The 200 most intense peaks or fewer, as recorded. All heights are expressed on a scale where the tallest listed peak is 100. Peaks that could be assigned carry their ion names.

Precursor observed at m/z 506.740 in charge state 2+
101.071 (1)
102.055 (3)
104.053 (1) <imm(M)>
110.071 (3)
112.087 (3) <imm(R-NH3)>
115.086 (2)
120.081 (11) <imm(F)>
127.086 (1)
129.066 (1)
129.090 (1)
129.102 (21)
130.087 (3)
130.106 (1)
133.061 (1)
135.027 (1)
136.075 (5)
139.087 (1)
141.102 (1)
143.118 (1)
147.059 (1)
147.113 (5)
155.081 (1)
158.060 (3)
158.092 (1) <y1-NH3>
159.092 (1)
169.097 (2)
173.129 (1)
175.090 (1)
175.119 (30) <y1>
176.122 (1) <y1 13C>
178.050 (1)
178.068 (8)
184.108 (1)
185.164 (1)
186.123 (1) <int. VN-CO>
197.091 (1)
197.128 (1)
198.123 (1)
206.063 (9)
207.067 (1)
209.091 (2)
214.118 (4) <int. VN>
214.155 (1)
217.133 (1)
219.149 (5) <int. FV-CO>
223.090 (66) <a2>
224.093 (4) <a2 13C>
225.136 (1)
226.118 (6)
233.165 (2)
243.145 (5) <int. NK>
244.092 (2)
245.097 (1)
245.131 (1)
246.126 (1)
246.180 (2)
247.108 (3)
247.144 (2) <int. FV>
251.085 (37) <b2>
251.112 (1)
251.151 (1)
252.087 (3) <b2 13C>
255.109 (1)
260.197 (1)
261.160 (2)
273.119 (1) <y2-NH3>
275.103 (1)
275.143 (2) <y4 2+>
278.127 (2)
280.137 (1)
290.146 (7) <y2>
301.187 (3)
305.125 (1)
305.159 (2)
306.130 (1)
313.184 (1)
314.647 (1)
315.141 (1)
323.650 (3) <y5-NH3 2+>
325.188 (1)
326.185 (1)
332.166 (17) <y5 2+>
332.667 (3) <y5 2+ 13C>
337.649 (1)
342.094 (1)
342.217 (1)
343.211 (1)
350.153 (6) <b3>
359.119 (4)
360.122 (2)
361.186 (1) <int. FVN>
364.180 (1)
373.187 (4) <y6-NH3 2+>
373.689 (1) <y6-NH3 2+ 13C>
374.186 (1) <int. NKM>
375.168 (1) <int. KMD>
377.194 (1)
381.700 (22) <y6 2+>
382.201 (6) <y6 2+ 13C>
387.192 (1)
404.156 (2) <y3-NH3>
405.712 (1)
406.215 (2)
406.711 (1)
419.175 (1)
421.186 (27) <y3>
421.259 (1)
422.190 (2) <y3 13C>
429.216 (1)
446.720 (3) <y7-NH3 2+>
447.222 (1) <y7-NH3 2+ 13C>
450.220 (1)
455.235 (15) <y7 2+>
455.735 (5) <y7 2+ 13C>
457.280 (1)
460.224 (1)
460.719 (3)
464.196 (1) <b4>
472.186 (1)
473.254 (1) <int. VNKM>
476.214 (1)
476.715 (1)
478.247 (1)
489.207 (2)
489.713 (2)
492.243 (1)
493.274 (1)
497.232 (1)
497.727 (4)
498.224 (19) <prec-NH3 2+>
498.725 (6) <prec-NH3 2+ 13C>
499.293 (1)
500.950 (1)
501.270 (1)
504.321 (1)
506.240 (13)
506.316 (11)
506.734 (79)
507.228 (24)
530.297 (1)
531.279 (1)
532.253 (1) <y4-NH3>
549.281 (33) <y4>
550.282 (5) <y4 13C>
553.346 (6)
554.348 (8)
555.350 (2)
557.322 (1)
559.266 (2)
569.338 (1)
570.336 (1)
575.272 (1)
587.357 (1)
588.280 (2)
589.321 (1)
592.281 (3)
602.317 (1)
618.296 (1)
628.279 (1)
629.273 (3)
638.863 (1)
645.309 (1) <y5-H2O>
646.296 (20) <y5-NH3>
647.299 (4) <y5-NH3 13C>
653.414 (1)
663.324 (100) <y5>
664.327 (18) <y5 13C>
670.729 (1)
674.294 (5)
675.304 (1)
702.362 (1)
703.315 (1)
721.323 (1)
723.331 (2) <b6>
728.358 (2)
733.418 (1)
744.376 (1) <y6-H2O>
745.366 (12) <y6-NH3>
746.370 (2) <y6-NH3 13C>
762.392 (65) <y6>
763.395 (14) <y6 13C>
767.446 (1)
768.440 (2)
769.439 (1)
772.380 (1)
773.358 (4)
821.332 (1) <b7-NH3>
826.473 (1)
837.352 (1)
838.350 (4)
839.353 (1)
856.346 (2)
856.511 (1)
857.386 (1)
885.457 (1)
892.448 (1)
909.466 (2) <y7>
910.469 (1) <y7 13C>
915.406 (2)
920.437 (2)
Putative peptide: CFVNKMDR 99%
Monoisotopic mass: 1011.4630 Da | Matched intensity: 62% | Bond coverage: 7 of 7 | Precursor neutral mass: 1011.465 Da | Stretches of unproven order: none

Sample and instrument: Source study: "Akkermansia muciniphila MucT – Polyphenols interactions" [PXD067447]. Organism: Akkermansia muciniphila ATCC BAA-835. Sample conditions: strain: MucT (ATCC BAA-835); material: cells; medium: basal medium; treatment: vehicle control; time: 21 h. Proteolysis was carried out with trypsin. Instrument: Orbitrap Exploris 480 (fragmentation by HCD).